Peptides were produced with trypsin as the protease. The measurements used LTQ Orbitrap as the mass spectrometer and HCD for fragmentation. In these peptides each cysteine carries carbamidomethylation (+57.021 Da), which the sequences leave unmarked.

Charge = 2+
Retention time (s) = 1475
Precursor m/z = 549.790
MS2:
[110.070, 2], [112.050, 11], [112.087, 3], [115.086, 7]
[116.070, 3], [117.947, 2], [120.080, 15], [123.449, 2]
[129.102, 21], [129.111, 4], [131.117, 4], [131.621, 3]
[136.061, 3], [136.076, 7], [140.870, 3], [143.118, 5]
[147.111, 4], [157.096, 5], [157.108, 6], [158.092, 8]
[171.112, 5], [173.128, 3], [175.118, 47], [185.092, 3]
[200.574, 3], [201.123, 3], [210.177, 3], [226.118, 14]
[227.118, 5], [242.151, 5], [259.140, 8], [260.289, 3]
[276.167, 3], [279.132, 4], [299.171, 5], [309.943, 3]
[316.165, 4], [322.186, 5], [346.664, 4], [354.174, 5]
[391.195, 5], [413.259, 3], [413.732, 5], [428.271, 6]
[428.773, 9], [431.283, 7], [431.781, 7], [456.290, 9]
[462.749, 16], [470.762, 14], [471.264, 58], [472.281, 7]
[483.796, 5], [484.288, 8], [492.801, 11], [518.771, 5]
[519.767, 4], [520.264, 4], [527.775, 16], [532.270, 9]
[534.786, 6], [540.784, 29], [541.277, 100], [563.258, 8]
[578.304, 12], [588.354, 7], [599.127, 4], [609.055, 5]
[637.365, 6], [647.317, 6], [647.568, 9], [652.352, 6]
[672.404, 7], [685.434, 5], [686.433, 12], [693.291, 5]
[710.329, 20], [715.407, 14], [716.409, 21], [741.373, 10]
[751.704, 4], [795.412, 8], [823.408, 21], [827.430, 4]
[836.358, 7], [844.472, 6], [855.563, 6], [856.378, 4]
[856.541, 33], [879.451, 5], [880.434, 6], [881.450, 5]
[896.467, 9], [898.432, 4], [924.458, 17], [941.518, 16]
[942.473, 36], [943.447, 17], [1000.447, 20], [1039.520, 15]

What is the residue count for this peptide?
9 residues.

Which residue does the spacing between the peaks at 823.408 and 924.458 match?
gap=101.050; residue=threonine (T); residue mass=101.048

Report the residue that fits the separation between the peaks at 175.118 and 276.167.
Measured gap 101.049 versus residue mass 101.048: a match to threonine (T).

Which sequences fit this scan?
RSSMTFLTR - 0.99

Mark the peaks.
175.118 y1; 276.167 y2; 637.365 y5; 942.473 y8; 563.258 b5; 710.329 b6; 823.408 b7; 924.458 b8; 157.108 y1-H2O; 158.092 y1-NH3; 259.140 y2-NH3; 227.118 b2-NH3; 693.291 b6-NH3; 346.664 b6-H2O++; 129.111 a1; 795.412 a7; 896.467 a8; 540.784 parent-H2O++; 541.277 parent-NH3++; 112.087 immonium R-NH3; 120.080 immonium F

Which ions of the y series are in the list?
y1, y2, y5 and y8.

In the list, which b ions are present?
b5, b6, b7 and b8.

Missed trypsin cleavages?
n = 1; after R1.

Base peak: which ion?
The peak at m/z 541.277 is the ion parent-NH3++, which here means the whole peptide after loss of ammonia.